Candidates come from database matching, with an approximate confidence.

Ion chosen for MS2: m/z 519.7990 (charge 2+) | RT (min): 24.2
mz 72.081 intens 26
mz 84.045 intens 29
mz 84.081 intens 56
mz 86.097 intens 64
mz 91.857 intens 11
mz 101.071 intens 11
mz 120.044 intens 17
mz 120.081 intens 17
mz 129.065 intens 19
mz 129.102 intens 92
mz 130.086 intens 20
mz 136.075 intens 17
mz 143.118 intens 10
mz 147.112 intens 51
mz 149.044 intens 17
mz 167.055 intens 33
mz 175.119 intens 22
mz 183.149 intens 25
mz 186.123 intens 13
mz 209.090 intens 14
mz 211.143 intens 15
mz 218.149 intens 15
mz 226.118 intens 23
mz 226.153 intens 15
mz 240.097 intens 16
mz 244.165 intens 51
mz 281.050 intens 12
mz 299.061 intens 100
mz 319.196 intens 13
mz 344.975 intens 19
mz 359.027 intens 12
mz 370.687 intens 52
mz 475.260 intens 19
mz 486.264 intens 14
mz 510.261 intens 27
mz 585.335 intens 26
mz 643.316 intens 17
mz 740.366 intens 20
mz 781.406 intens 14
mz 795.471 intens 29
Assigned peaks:
y1+ +K 147.112
y2+ +P 244.165
y5+ +GAN 486.264
y6+ +V 585.335
y8+ +PI 795.471
y1-H2O+ 129.102
y1-NH3+ 130.086
y2-H2O+ 226.153
b2-H2O+ 226.118
Imm-V 72.081
Imm-K-NH3 84.081
Imm-L/I 86.097
Match: DKPIVGANPK
ID confidence: 99%
Modified residues: none; Calculated monoisotopic mass: 1037.5869 Da; Precursor mass error: -3.4 ppm; Explained intensity: 43%; Bonds covered: 5 of 9; Taxon: Saccharomyces cerevisiae

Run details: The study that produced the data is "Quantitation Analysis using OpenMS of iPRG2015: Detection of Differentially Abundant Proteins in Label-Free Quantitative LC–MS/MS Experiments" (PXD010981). Organism of origin: Saccharomyces cerevisiae. Experimental condition: strain: S288c (ATCC 204508); material: tryptic digest of whole cells with spiked-in protein digests; spike-in mixture: sample 1. For digestion, trypsin was used. Instrument = Q Exactive; fragmentation = HCD.